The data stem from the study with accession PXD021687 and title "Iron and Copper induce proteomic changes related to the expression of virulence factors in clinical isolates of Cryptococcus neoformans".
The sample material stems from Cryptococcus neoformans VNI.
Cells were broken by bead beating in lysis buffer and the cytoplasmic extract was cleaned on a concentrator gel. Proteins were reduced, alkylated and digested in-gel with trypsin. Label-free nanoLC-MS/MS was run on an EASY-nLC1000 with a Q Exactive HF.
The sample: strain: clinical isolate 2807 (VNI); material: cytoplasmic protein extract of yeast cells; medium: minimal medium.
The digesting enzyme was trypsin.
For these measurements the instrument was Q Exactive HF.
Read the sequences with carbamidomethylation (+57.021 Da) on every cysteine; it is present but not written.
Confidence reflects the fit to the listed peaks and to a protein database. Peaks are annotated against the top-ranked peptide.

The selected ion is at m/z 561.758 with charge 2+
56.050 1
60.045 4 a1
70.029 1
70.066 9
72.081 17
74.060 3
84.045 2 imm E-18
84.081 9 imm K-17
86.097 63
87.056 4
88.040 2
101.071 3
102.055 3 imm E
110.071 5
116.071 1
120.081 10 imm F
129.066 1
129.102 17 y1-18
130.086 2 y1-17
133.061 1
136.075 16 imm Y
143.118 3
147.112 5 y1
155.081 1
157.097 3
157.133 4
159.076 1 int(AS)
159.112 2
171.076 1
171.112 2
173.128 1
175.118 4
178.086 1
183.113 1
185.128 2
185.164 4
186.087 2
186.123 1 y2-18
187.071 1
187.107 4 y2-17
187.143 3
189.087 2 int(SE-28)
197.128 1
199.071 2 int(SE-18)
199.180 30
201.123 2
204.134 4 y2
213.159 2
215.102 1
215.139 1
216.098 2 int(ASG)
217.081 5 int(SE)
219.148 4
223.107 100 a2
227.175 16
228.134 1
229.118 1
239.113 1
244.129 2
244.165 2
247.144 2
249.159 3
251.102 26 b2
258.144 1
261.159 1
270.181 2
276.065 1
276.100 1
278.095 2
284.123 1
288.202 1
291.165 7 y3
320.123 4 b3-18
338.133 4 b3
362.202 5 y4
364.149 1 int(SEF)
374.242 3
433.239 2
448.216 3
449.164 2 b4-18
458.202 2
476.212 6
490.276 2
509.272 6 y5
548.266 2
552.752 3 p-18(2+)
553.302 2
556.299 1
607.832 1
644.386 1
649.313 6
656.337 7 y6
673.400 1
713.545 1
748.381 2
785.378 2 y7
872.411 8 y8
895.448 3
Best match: SYSEFFASGK
P(correct): 99%
Not ruled out: n/a
Mods: none
Formula: C52H71N11O17
Calculated monoisotopic mass: 1121.5029 Da
Share of listed intensity explained: 50%
Cleavages seen: 8 of 9
Measured neutral mass: 1121.501 Da
Order not fixed by the main ion series: S1-Y2